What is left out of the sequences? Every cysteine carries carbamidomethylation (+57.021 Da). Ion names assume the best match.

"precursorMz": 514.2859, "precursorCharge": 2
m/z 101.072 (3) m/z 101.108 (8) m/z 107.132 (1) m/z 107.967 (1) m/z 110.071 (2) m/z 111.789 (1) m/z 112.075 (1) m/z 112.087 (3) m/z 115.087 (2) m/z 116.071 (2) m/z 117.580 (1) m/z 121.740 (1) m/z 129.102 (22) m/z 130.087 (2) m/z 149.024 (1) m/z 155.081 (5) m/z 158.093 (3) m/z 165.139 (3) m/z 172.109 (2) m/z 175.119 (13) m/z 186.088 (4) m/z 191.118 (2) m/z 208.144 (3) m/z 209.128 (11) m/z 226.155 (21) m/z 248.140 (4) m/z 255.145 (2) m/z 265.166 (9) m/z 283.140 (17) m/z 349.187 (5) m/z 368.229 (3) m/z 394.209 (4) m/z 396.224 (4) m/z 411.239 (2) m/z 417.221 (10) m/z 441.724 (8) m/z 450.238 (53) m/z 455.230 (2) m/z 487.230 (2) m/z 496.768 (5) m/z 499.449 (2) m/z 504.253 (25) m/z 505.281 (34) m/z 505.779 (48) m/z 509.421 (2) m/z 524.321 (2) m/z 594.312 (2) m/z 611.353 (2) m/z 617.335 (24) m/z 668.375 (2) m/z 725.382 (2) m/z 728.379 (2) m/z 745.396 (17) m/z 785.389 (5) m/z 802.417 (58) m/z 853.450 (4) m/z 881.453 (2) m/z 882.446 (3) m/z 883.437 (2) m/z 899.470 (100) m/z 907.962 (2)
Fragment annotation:
- y1, 175.119
- y4, 417.221
- y5, 504.253
- y6, 617.335
- y7, 745.396
- y8, 802.417
- y9, 899.470
- y9++, 450.238
- b2, 226.155
- b4, 411.239
- b5, 524.321
- b6, 611.353
- b7, 668.375
- b9, 853.450
- y1-NH3, 158.093
- y5-NH3, 487.230
- y8-NH3, 785.389
- y9-H2O, 881.453
- y9-NH3, 882.446
- y9-NH3++, 441.724
- b2-H2O, 208.144
- b2-NH3, 209.128
- b3-H2O, 265.166
- b4-NH3, 394.209
- a1, 101.108
- precursor-H2O++, 505.281
- internal-PG, 155.081
- internal-GQ, 186.088
- internal-PGQ, 283.140
- internal-PGQL, 396.224
- Imm-Q, 101.072
- Imm-R-NH3, 112.087
Rank 1: KPGQLSGGQR
Confidence: very high
Calculated mass: 1026.5570 Da
Precursor error: +0.2 ppm
Share of listed intensity explained: 78%
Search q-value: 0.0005
From protein: ABC transporter family protein (C7S16_1736, A0AAW9CVU7)

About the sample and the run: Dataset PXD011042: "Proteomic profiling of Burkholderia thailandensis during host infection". The study covers Homo sapiens and Burkholderia thailandensis. Sample details: extract: total lysate (input); fraction: gel band 9. Cleavage enzyme: trypsin. Run on Q Exactive.